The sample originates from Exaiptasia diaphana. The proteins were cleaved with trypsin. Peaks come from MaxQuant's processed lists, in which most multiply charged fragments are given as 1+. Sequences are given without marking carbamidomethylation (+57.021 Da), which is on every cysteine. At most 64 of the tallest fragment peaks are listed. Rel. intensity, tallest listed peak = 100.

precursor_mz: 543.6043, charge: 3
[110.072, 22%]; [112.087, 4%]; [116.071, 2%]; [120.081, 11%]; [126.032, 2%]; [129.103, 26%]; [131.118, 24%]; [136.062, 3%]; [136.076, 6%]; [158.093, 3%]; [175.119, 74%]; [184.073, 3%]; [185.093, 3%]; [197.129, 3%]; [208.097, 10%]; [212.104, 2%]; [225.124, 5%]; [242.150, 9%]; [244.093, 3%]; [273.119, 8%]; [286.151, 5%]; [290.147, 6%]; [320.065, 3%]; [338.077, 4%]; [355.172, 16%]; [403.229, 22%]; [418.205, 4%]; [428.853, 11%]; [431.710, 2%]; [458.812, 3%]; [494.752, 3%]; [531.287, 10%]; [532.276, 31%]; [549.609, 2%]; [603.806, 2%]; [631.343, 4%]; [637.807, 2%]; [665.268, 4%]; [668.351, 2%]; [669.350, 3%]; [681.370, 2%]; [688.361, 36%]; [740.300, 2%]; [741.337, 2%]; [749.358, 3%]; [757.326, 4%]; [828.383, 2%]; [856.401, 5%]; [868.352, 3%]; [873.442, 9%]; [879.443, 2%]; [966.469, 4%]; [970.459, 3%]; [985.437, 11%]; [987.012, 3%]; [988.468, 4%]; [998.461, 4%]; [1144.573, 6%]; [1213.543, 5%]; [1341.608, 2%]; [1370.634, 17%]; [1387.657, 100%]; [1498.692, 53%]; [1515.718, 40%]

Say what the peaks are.
y1	175.119
y2	290.147
y3	403.229
y4	532.276
y5	631.343
y6	688.361
y8	873.442
y9	988.468
y10	1144.573
y12	1387.657
y13	1515.718
b2	242.150
b9	998.461
y1-NH3	158.093
y2-NH3	273.119
y9-H2O	970.459
y12-NH3	1370.634
y13-NH3	1498.692
y13-H2O²⁺	749.358
b2-NH3	225.124
internal NE	244.093
internal ER	286.151
immonium R-NH3	112.087

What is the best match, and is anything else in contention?
IQNERDNAGVEIDR
Match confidence: 99%
Other possibilities: -

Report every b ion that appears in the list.
b2 and b9.